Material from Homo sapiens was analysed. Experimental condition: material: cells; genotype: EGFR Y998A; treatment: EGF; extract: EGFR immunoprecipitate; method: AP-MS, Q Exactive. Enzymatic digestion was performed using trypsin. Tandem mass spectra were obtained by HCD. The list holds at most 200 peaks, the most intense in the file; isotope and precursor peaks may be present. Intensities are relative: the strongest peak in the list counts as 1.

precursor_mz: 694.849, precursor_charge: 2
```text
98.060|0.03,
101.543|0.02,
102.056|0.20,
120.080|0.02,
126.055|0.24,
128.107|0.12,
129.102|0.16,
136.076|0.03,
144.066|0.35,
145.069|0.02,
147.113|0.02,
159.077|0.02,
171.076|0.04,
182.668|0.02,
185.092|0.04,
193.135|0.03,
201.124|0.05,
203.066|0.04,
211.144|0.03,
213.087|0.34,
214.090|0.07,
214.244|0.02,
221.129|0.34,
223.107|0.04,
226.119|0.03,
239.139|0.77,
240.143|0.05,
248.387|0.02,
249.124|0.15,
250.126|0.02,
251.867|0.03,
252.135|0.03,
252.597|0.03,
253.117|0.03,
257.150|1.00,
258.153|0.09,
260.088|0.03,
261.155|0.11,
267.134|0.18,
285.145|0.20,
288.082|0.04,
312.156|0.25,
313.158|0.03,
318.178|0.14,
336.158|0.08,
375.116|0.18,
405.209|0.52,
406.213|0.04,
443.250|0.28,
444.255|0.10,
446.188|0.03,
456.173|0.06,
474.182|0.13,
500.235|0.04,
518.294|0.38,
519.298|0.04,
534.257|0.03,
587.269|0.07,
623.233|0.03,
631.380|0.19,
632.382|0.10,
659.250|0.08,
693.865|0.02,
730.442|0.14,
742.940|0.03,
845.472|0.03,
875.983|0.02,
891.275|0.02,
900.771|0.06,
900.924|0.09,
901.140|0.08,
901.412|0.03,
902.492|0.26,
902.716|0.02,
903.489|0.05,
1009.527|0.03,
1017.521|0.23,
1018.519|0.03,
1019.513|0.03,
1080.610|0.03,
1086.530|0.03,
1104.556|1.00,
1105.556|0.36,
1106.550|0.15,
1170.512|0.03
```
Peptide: (+42.01)-EISDGDVIISGNK [99%]
PTMs: acetylation on the N-terminus
Formula: C58H97N15O24
Monoisotopic mass: 1387.6831 Da
Intensity explained: 60%
From protein: Epidermal growth factor receptor (EGFR, P00533)
Organism: Homo sapiens
Order not shown by the fragments: E1-I2
Fragment assignments:
147.11  y1 +K
261.16  y2 +N
318.18  y3 +G
405.21  y4 +S
518.29  y5 +I
631.38  y6 +I
730.44  y7 +V
845.47  y8 +D
902.49  y9 +G
1017.52  y10 +D
1104.56  y11 +S
285.15  b2 +(+42.01)-EI
659.25  b6
129.10  y1-H2O
1086.53  y11-H2O
267.13  b2-H2O
144.07  a1
257.15  a2
201.12  IS internal
203.07  SD internal
260.09  SDG internal
288.08  DGD internal
375.12  SDGD internal
102.06  imm(E)
145.07  a1 M+1
258.15  a2 M+1
406.21  y4 M+1
519.30  y5 M+1
632.38  y6 M+1
903.49  y9 M+1
1018.52  y10 M+1
1105.56  y11 M+1
1106.55  y11 M+2